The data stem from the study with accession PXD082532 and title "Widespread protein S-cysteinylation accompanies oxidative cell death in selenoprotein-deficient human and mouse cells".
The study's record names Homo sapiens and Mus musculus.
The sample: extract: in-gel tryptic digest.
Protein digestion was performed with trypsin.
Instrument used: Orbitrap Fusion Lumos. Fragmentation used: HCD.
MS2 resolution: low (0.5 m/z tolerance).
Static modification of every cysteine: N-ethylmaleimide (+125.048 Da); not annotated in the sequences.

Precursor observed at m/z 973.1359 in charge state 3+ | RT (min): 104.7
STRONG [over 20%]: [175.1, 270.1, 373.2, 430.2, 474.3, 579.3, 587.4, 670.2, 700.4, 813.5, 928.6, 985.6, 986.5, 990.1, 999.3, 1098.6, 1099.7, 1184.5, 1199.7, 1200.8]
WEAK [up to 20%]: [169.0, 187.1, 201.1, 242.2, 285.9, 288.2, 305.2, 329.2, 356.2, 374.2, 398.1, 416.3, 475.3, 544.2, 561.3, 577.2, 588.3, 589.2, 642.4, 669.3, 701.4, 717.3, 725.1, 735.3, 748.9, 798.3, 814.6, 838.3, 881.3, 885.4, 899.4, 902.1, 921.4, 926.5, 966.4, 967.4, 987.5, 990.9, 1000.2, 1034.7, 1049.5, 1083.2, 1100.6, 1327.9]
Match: SSLQYSSPAPDGCGDQTLGDLLLTPTR 99%
Mods: only the fixed ones | Formula: C124H197N33O46S | Monoisotopic mass: 2916.3811 Da | Share of listed intensity explained: 66% | Bond coverage: 17 of 26 | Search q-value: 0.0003 | Protein's organism: Homo sapiens | Observed mass: 2916.386 Da | Residues the ladder does not order: S1-L3, P10-D15, P25-T26
Fragment assignments:
175.1	y1
187.1	y3^2
270.1	b3-18
288.2	b3
356.2	y3-17
373.2	y3
374.2	y3 isotope
416.3	b4
474.3	y4
475.3	y4 isotope
561.3	b5-18
579.3	b5
587.4	y5
588.3	y5 isotope
700.4	y6
701.4	y6 isotope
735.3	b7-18
813.5	y7
814.6	y7 isotope
921.4	b9
928.6	y8
985.6	y9
986.5	y9 isotope
999.3	y18^2
1034.7	y19^2
1083.2	y20^2
1098.6	y10
1199.7	y11
1200.8	y11 isotope
1327.9	y12